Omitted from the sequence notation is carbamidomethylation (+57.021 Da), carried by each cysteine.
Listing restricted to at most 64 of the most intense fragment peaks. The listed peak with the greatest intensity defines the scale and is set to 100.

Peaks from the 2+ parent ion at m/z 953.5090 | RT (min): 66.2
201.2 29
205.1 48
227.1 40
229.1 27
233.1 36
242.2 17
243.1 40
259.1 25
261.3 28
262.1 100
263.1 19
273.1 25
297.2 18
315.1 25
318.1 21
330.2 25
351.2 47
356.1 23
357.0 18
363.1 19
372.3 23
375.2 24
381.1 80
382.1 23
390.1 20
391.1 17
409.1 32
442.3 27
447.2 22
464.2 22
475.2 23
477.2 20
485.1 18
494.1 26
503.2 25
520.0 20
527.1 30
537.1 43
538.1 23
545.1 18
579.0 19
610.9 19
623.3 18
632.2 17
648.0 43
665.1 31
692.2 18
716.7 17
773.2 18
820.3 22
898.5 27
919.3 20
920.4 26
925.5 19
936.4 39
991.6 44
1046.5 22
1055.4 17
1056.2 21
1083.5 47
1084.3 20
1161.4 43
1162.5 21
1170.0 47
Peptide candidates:
1) LLEEFLELVQIDSETK 0.90
Molecular formula: C86H140N18O30 | Error: +2.7 ppm | Intensity explained: 15% | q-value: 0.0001 | Protein match: Uncharacterized protein YqjE (yqjE, P54542) | Location: 7-22 | Organism: Bacillus subtilis
Peak annotations: 227.1 [b2]; 356.1 [b3]; 447.2 [y4-17]; 464.2 [y4]; 485.1 [b4]; 632.2 [b5]; 692.2 [y6]; 820.3 [y7]; 919.3 [y8]; 1161.4 [y10]; 1162.5 [y10 isotope]

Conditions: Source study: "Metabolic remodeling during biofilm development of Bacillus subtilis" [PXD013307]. Sample: Bacillus subtilis subsp. subtilis NCIB 3610 = ATCC 6051 = DSM 10. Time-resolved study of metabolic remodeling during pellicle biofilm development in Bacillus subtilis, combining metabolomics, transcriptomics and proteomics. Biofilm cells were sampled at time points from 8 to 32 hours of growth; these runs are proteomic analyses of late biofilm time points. Sample details: strain: NCIB 3610; material: pellicle biofilm cells; time: 32 h. The peptides result from digestion with trypsin. Peptide fragmentation: HCD. Low-resolution MS/MS; allow 0.5 m/z on fragment masses.